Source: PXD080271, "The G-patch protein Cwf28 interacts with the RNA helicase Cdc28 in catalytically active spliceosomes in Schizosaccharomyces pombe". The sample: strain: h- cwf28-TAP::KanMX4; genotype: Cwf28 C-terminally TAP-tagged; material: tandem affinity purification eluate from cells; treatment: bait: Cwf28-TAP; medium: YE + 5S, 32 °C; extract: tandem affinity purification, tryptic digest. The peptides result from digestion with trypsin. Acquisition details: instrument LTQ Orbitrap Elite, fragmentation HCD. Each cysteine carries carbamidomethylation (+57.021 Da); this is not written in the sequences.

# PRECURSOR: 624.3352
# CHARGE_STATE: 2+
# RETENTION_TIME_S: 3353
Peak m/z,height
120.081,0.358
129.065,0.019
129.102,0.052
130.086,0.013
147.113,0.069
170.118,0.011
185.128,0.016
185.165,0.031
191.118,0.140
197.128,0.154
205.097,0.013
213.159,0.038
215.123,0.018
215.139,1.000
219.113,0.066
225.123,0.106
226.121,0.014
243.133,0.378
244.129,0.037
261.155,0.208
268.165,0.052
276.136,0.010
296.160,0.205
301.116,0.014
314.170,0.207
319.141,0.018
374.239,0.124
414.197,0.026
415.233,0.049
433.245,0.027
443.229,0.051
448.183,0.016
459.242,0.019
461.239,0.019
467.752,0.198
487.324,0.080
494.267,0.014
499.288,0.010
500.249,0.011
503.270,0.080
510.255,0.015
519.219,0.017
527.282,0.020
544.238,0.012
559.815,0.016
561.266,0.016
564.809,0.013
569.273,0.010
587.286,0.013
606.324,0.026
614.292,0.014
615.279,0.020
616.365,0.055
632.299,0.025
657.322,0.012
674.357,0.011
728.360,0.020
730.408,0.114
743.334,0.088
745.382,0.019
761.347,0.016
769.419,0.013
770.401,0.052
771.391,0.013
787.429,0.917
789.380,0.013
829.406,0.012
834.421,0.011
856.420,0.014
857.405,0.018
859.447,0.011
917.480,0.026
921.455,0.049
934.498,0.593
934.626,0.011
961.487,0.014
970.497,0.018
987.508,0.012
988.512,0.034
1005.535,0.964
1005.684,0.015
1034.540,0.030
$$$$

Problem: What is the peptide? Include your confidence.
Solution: EIAFGNELLNK (high, 99%)

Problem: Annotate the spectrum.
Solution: 120.081 imm F; 129.102 y1-H2O; 130.086 y1-NH3; 147.113 y1; 185.128 IA internal; 191.118 AF-CO internal; 205.097 FG internal; 215.139 a2; 219.113 AF internal; 225.123 b2-H2O; 243.133 b2; 244.129 y2-NH3; 261.155 y2; 276.136 AFG internal; 296.160 b3-H2O; 301.116 GNE internal; 314.170 b3; 319.141 FGN internal; 374.239 y3; 414.197 GNEL internal; 433.245 a4; 443.229 b4-H2O; 448.183 FGNE internal; 459.242 y8-NH3^2; 461.239 b4; 467.752 y8^2; 487.324 y4; 494.267 y9-H2O^2; 500.249 b5-H2O; 503.270 y9^2; 559.815 y10^2; 614.292 b6-H2O; 615.279 b6-NH3; 616.365 y5; 632.299 b6; 730.408 y6; 743.334 b7-H2O; 761.347 b7; 769.419 y7-H2O; 770.401 y7-NH3; 787.429 y7; 856.420 b8-H2O; 857.405 b8-NH3; 934.498 y8; 987.508 b9; 988.512 y9-NH3; 1005.535 y9

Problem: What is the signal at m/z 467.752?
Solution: m/z 467.752 = y8^2; the last 8 residues (FGNELLNK), charge 2+.